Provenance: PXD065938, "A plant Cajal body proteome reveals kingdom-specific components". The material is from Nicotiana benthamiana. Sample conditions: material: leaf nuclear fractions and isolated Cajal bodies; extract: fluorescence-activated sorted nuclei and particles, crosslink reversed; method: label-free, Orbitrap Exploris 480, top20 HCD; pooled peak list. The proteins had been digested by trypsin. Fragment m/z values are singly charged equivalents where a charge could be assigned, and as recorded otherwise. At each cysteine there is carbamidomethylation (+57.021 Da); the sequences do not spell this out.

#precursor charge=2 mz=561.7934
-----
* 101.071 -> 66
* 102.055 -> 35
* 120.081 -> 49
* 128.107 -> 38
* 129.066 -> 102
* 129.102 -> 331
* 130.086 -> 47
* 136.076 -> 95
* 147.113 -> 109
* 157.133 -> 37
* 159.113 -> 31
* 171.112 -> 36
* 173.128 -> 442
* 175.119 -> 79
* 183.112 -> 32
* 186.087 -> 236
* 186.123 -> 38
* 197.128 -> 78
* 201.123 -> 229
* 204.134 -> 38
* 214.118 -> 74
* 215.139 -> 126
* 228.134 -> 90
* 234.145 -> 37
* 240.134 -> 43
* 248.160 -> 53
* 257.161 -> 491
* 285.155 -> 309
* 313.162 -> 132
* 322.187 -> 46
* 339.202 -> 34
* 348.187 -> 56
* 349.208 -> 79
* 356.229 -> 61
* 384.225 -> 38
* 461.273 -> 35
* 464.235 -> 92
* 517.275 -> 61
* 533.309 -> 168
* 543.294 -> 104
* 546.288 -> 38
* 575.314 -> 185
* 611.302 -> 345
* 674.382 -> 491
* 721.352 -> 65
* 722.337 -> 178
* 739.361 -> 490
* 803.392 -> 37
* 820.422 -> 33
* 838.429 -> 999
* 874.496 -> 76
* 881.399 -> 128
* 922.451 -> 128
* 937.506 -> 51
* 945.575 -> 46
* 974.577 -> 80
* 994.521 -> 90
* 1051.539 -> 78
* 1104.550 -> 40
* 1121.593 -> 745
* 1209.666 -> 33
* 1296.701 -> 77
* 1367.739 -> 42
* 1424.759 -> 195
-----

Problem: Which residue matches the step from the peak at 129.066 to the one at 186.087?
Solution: Gap of 57.021 observed, consistent with residue mass 57.021 for glycine (G).

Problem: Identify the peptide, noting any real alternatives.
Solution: {"AGGVVQFDTTK": "99%"}

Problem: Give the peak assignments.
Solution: 101.071 [a2], 120.081 [Imm-F], 129.066 [b2], 129.102 [y1-H2O], 130.086 [y1-NH3], 147.113 [y1], 186.087 [b3], 214.118 [int(GGV)], 248.160 [y2], 257.161 [a4], 285.155 [b4], 349.208 [y3], 356.229 [a5], 384.225 [b5], 464.235 [y4], 611.302 [y5], 721.352 [y6-H2O], 722.337 [y6-NH3], 739.361 [y6], 820.422 [y7-H2O], 838.429 [y7], 937.506 [y8], 994.521 [y9], 1051.539 [y10]

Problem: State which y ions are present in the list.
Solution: y1, y2, y3, y4, y5, y6, y7, y8, y9 and y10.

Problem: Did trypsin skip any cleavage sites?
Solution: Missed cleavages: none.